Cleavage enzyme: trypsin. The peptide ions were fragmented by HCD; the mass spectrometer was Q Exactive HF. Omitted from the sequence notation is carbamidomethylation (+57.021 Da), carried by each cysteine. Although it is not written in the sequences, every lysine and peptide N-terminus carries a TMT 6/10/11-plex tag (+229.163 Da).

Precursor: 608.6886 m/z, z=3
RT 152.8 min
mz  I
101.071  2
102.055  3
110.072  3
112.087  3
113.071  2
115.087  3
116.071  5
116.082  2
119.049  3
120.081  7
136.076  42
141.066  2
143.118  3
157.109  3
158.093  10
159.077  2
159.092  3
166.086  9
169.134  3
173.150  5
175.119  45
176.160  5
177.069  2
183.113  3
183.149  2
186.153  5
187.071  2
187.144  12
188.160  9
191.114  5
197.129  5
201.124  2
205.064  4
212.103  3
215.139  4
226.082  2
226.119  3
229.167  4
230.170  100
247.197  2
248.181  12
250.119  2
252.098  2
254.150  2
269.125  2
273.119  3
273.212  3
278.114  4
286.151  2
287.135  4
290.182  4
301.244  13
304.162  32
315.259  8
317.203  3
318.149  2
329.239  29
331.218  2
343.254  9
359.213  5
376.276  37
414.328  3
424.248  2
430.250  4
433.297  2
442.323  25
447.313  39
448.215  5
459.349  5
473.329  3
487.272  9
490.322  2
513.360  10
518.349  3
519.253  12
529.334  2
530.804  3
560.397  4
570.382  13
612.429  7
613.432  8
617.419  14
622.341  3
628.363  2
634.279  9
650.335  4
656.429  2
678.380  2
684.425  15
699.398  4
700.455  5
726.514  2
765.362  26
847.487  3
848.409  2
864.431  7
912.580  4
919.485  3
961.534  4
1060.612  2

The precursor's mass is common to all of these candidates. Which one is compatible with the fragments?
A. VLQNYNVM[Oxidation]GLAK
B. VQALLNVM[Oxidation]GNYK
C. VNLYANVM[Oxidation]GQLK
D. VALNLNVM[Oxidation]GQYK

(A)
The number of matched b and y ions is 10 for A, 2 for B, 3 for C and 3 for D.

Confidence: very strong, 99%
Peak labels:
ion	m/z
Q immonium	101.071
Y immonium	136.076
intact tag	230.170
a1	301.244
int M[Oxidation]GL	318.149
b1	329.239
y1	376.276
a2	414.328
b2	442.323
y2	447.313
int LQNY	519.253
y3	560.397
b3	570.382
y4	617.419
a4	656.429
b4	684.425
y5-CH4SO	700.455
b5	847.487
b6	961.534